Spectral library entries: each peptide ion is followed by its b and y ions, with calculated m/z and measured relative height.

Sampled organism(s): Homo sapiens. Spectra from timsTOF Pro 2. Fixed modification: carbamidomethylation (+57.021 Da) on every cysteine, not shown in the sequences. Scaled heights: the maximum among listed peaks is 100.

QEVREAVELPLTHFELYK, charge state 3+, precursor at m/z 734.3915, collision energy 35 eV
-----
941.469[100.0] (b8)
471.238[99.7] (b8 2+)
574.311[92.4] (y9 2+)
836.430[56.7] (y6)
937.478[47.9] (y7)
683.372[46.6] (b12 2+)
406.717[45.5] (b7 2+)
1054.553[45.5] (b9)
699.371[45.2] (y5)
751.902[40.1] (b13 2+)
825.436[37.6] (b14 2+)
1147.615[37.1] (y9)
972.533[36.2] (y16 2+)
630.853[35.7] (y10 2+)
744.909[35.2] (y12 2+)
357.177[34.9] (b3)
552.303[31.9] (y4)
632.848[30.8] (b11 2+)
418.719[30.2] (y6 2+)
713.358[30.0] (b6)
469.243[27.0] (y7 2+)
527.780[26.7] (b9 2+)
1028.031[26.1] (b17 2+)
576.306[25.3] (b10 2+)
310.176[24.3] (y2)
258.108[23.7] (b2)
1037.054[23.4] (y17 2+)
1050.562[22.1] (y8)
1389.741[21.0] (y11)
1151.605[20.7] (b10)
812.426[19.3] (b7)
946.499[18.5] (b16 2+)
889.957[17.4] (b15 2+)
423.260[16.3] (y3)
1365.737[12.5] (b12)
1264.690[5.5] (b11)
-----

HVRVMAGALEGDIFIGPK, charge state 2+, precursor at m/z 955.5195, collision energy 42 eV
-----
492.304[100.0] (b4)
694.382[90.5] (b6)
301.187[66.7] (y3)
674.424[58.7] (y6)
1064.567[54.8] (b10)
1236.615[52.4] (b12)
935.524[50.0] (b9)
414.271[42.8] (y4)
1418.735[21.4] (y14)
-----

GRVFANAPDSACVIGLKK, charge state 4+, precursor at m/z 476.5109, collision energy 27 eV
-----
445.313[100.0] (y4)
888.534[72.6] (y8)
545.800[58.0] (y10 2+)
388.292[55.4] (y3)
594.326[49.7] (y11 2+)
558.397[48.7] (y5)
645.347[48.2] (b6)
1086.533[40.9] (b11)
817.496[38.3] (y7)
460.267[37.8] (b4)
1090.593[33.7] (y10)
657.466[30.6] (y6)
975.566[21.2] (y9)
-----

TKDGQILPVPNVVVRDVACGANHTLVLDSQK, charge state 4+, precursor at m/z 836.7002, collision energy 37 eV
-----
853.478[100.0] (b8)
362.203[86.8] (y3)
345.177[84.1] (b3)
1031.559[74.9] (b19 2+)
1040.573[72.9] (y9)
802.467[71.5] (y7)
1152.610[70.2] (b22 2+)
476.777[68.2] (b9 2+)
530.257[67.5] (b5)
1148.097[60.3] (y21 2+)
477.230[59.6] (y4)
1271.663[56.9] (b24 2+)
1294.684[56.3] (y24 2+)
756.425[49.0] (b7)
590.314[47.0] (y5)
1049.599[41.1] (b10)
952.546[39.1] (b9)
452.261[34.4] (y8 2+)
643.341[31.1] (b6)
689.383[31.1] (y6)
903.515[26.5] (y8)
1196.624[18.5] (y22 2+)
-----

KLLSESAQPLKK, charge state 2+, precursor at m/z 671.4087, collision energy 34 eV
-----
355.270[100.0] (b3)
857.473[89.4] (b8)
771.472[80.8] (y7)
485.345[66.4] (y4)
900.515[66.4] (y8)
987.547[62.5] (y9)
658.377[56.7] (b6)
1195.704[45.2] (b11)
1067.609[21.2] (b10)
-----

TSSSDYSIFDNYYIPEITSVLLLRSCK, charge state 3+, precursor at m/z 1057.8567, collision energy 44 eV
-----
758.432[100.0] (y13 2+)
550.277[68.9] (y4)
1166.106[63.3] (y19 2+)
896.505[45.4] (y15 2+)
478.178[42.2] (b5)
978.037[39.8] (y16 2+)
1092.572[38.6] (y18 2+)
841.357[35.4] (b8)
728.273[35.1] (b7)
1405.209[32.3] (y23 2+)
1380.559[28.3] (b12)
1515.856[26.7] (y13)
1266.164[26.3] (y21 2+)
641.241[25.5] (b6)
394.175[22.7] (y3)
1656.706[16.7] (b14)
1535.758[4.0] (y26 2+)
-----

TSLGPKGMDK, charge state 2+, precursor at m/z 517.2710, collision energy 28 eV
-----
262.140[100.0] (y2)
675.349[97.2] (y6)
887.429[86.9] (b9)
359.193[74.8] (b4)
732.371[72.0] (y7)
584.340[70.1] (b6)
450.202[58.0] (y4)
772.402[58.0] (b8)
845.455[55.1] (y8)
578.297[49.5] (y5)
-----